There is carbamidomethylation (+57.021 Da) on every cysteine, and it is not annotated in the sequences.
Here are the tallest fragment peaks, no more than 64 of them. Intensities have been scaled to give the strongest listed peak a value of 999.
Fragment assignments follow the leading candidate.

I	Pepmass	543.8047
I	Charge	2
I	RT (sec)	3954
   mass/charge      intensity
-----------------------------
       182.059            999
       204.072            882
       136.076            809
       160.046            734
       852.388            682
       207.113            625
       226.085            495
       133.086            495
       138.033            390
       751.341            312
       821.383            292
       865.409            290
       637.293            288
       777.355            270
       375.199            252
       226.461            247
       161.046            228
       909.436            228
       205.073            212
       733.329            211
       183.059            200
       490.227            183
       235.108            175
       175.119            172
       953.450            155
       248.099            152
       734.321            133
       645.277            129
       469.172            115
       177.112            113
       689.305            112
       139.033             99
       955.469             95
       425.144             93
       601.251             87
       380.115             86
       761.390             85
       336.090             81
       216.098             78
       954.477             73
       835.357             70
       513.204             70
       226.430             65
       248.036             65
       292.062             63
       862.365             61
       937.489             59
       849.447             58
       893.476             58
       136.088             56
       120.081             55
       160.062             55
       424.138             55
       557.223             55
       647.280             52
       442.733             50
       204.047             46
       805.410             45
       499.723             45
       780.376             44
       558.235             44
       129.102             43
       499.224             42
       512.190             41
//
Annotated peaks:
  175.12 y1
  375.20 y3
  490.23 y4
Sequence: KQAIRDAER (prob. 90%)
Chemical formula: C44H79N17O15
Error: +0.6 ppm
Share of listed intensity explained: 5%
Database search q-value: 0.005
Taxon: Homo sapiens
Observed mass: 1085.595 Da
Order not shown by the fragments: K1-R5, A7-E8

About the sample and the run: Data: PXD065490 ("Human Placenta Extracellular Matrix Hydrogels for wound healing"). The sample originates from Homo sapiens. Experimental condition: material: decellularized placental extracellular matrix. The peptides come from proteins digested with trypsin. The instrument used was Orbitrap Exploris 480.